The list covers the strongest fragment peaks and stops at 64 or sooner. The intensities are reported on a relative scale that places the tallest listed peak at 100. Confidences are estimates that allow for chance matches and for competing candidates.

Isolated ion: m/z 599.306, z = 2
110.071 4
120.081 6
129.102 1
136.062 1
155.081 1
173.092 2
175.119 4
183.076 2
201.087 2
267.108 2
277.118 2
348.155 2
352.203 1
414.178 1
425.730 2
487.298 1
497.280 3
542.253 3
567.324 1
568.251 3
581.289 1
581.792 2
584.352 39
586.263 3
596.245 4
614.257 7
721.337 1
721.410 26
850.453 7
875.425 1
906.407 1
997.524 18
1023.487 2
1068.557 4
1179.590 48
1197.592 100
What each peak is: 175.119 = y1, 487.298 = y4, 584.352 = y5, 721.410 = y6, 850.453 = y7, 425.730 = y7^2+, 997.524 = y8, 1068.557 = y9, 201.087 = b2, 348.155 = b3, 614.257 = b5, 1023.487 = b9, 567.324 = y5-NH3, 183.076 = b2-H2O, 596.245 = b5-H2O, 906.407 = b8-H2O, 173.092 = a2, 586.263 = a5, 267.108 = int EH, 277.118 = int FE, 414.178 = int FEH, 110.071 = H immonium, 120.081 = F immonium
Possible peptides: {"EAFEHPNVVR": "99%"}
Mods: none; Elemental formula: C53H80N16O16; Monoisotopic mass: 1196.5938 Da; Matched intensity: 46%; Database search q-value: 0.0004; Organism: Homo sapiens; Stretches of unproven order: N7-V9

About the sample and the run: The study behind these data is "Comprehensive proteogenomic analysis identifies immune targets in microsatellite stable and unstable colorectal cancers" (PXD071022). Sample: Homo sapiens. The sample: material: primary tumor tissue (colon); clinical group: colorectal adenocarcinoma; extract: HLA class I peptides (W6/32 immunoprecipitation). The peptides went into the measurement without being digested by a protease. Instrument: Orbitrap Ascend.